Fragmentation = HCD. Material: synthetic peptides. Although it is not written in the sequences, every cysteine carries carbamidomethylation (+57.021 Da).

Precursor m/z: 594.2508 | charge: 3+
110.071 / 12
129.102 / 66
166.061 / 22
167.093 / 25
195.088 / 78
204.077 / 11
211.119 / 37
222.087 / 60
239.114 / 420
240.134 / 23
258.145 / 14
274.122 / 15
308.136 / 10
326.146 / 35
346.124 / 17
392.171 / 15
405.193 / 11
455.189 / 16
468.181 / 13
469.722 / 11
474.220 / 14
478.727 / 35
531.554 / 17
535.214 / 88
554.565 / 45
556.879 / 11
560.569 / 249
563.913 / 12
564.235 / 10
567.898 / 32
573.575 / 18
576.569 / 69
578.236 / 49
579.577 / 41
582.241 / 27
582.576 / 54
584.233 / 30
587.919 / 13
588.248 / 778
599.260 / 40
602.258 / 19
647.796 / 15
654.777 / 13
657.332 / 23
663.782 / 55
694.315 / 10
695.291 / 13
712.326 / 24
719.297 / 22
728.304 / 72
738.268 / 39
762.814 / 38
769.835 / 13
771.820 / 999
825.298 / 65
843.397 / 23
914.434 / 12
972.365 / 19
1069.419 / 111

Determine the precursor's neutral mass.
A neutral mass of 1779.731 Da follows from (m/z − 1.00728) × 3.

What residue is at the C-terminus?
That is arginine (R).

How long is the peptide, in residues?
A total of 15 residues.

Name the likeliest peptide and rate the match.
THSEEKPFSCGECGR - almost certain, 99%

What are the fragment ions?
y3 (392.171), y5 (578.236), y6 (738.268), y7 (825.298), y8 (972.365), y9 (1069.419), y9(2+) (535.214), y10(2+) (599.260), y11(2+) (663.782), y12(2+) (728.304), y13(2+) (771.820), y14(3+) (560.569), b2 (239.114), b3 (326.146), b4 (455.189), b5 (584.233), b6 (712.326), b7(2+) (405.193), b8(2+) (478.727), b10(2+) (602.258), b12(2+) (695.291), y11-18(2+) (654.777), y12-18(2+) (719.297), y13-18(2+) (762.814), b3-18 (308.136), b6-18 (694.315), b8-18(2+) (469.722), a2 (211.119), precursor-18(3+) (588.248), int(EK-18) (240.134), int(EK) (258.145), int(SEE) (346.124), int(SEEK) (474.220), immonium H (110.071)